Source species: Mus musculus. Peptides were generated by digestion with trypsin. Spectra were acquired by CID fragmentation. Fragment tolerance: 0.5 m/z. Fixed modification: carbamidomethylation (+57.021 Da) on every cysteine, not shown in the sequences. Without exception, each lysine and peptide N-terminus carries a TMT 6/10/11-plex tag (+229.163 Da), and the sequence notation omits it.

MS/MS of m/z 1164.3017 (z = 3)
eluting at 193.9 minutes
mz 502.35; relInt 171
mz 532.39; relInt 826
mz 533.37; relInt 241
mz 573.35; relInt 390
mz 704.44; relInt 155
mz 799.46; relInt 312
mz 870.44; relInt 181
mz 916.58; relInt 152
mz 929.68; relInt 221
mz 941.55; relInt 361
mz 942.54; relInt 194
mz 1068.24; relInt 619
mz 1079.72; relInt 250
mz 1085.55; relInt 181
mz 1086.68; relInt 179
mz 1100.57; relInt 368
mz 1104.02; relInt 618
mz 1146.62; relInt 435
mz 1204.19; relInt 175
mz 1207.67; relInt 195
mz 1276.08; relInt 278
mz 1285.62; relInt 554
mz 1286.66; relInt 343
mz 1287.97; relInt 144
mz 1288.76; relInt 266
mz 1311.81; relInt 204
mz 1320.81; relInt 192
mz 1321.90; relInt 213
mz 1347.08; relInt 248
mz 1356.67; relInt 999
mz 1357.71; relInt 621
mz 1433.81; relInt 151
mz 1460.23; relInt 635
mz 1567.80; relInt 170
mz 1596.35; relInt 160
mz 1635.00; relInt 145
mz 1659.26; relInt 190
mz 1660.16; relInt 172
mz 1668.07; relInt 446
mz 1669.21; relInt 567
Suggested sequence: AGGSAPEAAGSAEAPLQYSLLLQYLVGDKR (99%)
Modified residues: only the fixed ones
Molecular formula: C150[13C]8H254N38[15N]2O48
Calculated mass: 3489.8873 Da
Precursor error: -1.2 ppm
Bond coverage: 18 of 29
From protein: Mitochondrial import inner membrane translocase subunit Tim22 (Timm22, Q9CQ85)
Residues: 8-37
Order not fixed by the main ion series: A1-G2, G3-S4, P6-E7, G10-S11, A12-E13, P15-Y18, S19-L20, L25-V26, G27-D28
Peaks accounted for: b4 at 502.35, y2 at 532.39, y2 isotope at 533.37, b5 at 573.35, y4 at 704.44, b7 at 799.46, b8 at 870.44, y6 at 916.58, b18²⁺ at 929.68, b9 at 941.55, b9 isotope at 942.54, y16²⁺ at 1068.24, y7 at 1079.72, b11 at 1085.55, y17²⁺ at 1104.02, y8 at 1207.67, y21²⁺ at 1276.08, b13 at 1285.62, b13 isotope at 1286.66, y9 at 1320.81, y23²⁺ at 1347.08, b14 at 1356.67, b14 isotope at 1357.71, y10 at 1433.81, y25²⁺ at 1460.23, y28²⁺ at 1567.80, b29²⁺ at 1659.26